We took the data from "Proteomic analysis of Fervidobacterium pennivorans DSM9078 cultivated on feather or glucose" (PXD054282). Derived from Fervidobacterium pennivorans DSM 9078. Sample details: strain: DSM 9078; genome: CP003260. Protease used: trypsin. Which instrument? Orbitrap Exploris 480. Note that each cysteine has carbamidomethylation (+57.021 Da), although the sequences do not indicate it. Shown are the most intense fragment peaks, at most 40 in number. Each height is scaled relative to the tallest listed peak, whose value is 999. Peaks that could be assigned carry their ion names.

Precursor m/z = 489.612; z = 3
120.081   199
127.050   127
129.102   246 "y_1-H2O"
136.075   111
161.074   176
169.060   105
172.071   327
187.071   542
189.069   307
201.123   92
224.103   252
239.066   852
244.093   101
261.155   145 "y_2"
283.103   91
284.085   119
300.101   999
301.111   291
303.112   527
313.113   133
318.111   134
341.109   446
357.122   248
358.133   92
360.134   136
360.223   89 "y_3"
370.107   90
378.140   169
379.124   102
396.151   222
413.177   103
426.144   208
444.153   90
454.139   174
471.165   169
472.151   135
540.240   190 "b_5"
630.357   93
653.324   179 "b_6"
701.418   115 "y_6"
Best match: HTATEILEVLVNK
Estimated probability: 90%
PTMs: none
Chemical formula: C65H111N17O21
Intensity explained: 11%
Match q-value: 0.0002
Source protein: DUF155 domain-containing protein (Ferpe_0916, H9UBY4)
Organism: Fervidobacterium pennivorans
Observed mass: 1465.814 Da
Residues the ladder does not order: H1-E5, E8-L10, N12-K13